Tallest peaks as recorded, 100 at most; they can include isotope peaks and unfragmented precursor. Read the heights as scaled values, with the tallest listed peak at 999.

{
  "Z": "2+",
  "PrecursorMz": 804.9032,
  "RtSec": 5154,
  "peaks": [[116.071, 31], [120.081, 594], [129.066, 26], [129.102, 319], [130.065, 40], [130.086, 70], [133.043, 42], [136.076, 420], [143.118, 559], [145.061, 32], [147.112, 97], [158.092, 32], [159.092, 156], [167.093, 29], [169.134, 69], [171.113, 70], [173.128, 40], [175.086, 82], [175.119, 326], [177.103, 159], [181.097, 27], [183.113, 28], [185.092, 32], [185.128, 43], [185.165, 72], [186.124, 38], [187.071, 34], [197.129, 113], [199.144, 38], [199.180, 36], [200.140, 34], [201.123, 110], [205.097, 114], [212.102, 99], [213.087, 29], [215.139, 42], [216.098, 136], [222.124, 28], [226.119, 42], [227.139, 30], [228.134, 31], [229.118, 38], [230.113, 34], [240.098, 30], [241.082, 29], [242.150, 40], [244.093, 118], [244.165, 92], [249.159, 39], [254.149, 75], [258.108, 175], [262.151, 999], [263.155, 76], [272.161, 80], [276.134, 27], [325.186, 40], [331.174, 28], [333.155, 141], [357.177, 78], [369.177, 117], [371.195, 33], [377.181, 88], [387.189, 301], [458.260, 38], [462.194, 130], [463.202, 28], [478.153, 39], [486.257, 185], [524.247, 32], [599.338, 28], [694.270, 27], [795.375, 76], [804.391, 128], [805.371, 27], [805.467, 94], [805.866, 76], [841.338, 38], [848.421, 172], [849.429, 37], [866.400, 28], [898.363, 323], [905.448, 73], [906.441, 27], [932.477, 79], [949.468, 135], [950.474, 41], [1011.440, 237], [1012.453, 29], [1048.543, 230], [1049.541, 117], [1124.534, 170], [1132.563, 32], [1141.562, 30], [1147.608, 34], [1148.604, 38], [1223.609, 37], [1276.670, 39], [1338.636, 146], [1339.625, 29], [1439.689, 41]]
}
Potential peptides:
1. GFQEVVTPNIFN(deam)SR - almost certain
PTMs: deamidation on N12
Calculated mass: 1607.7944 Da
Share of listed intensity explained: 36%
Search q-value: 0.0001
Protein: Threonine--tRNA ligase 1, cytoplasmic (TARS1, P26639)
Protein positions: 368-381
Species: Homo sapiens
Order not shown by the fragments: G1-F2, P8-I10
Assignments:
175.119: y1
262.151: y2
377.181: y3
524.247: y4
848.421: y7
949.468: y8
1048.543: y9
1147.608: y10
205.097: b2
333.155: b3
462.194: b4
158.092: y1-NH3
177.103: a2
325.186: internal-PNI
357.177: internal-QEV
120.081: Imm-F
263.155: y2 13C
849.429: y7 13C
950.474: y8 13C
1049.541: y9 13C
1148.604: y10 13C

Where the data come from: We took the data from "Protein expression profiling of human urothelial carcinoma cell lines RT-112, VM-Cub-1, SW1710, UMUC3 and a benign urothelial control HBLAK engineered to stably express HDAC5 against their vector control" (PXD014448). Species sampled: Homo sapiens. The sample: strain: UM-UC-3; material: cultured cells; genotype: empty vector control; health: urothelial carcinoma; medium: DMEM GlutaMAX with 10% fetal calf serum. The digesting enzyme was trypsin. Fragmentation was carried out by HCD, with Q Exactive as the instrument.